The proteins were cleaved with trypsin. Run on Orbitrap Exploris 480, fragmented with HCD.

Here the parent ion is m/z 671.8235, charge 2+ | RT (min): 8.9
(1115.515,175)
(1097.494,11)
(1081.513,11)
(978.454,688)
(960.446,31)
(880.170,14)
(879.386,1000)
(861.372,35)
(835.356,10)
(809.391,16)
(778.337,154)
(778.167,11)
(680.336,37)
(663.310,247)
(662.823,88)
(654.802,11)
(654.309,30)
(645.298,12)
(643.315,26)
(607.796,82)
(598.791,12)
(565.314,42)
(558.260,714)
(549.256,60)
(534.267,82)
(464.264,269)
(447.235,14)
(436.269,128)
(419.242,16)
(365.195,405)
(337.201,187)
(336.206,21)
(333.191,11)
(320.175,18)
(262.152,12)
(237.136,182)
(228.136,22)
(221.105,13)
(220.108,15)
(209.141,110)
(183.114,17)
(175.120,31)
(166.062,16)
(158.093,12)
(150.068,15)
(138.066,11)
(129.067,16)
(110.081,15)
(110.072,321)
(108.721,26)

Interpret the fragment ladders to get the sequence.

With m/z 671.8235 and charge 2+, the precursor has a neutral mass of 1341.632 Da.

y ions, from the C-terminus, starting at water plus a proton (19.018):
y1 175.120: +156.102 = R
y2 262.152: +87.032 = S
y3 333.191: +71.039 = A
y4 447.235: +114.044 = N
y5 534.267: +87.032 = S
y6 663.310: +129.043 = E
y7 778.337: +115.027 = D
y8 879.386: +101.049 = T
y9 978.454: +99.068 = V
y10 1115.515: +137.061 = H
Mass difference, last y ion to MH+: 227.12 = a gap (could be A + R, or L/I + N, or Q + V, in either order)

The b series is read from the N-terminus and starts from a proton (1.007):
b(n) 129.067: +128.060 = a gap (could be Q, or A + G, in either order)
b(n) 228.136: +99.069 = V
b(n) 365.195: +137.059 = H
b(n) 464.264: +99.069 = V
b(n) 565.314: +101.050 = T
b(n) 680.336: +115.022 = D
b(n) 809.391: +129.055 = E

These singly charged ions give only part of the sequence: (128.060 Da)VHVTDESNASR.

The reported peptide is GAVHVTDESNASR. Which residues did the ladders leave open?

128.060: GA, 128.059 by calculation
Its calculated mass is 1341.627 Da, and the precursor gives 1341.632.

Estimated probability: 99%
Fragment annotation: [(879.386, "y8"), (558.260, "y10²⁺"), (978.454, "y9"), (365.195, "b4"), (110.072, "immonium H"), (464.264, "b5"), (663.310, "y6"), (337.201, "a4"), (237.136, "internal-VH"), (1115.515, "y10"), (778.337, "y7"), (436.269, "a5"), (209.141, "internal-VH-CO"), (662.823, "precursor-H2O²⁺"), (534.267, "y5"), (607.796, "y11²⁺"), (549.256, "y10-H2O²⁺"), (565.314, "b6"), (680.336, "b7"), (861.372, "y8-H2O"), (175.120, "y1"), (960.446, "y9-H2O"), (643.315, "y12²⁺"), (228.136, "b3"), (336.206, "internal-VHV"), (809.391, "b8"), (129.067, "b2"), (447.235, "y4"), (158.093, "y1-NH3"), (645.298, "y6-H2O"), (262.152, "y2"), (598.791, "y11-H2O²⁺"), (1097.494, "y10-H2O"), (333.191, "y3")]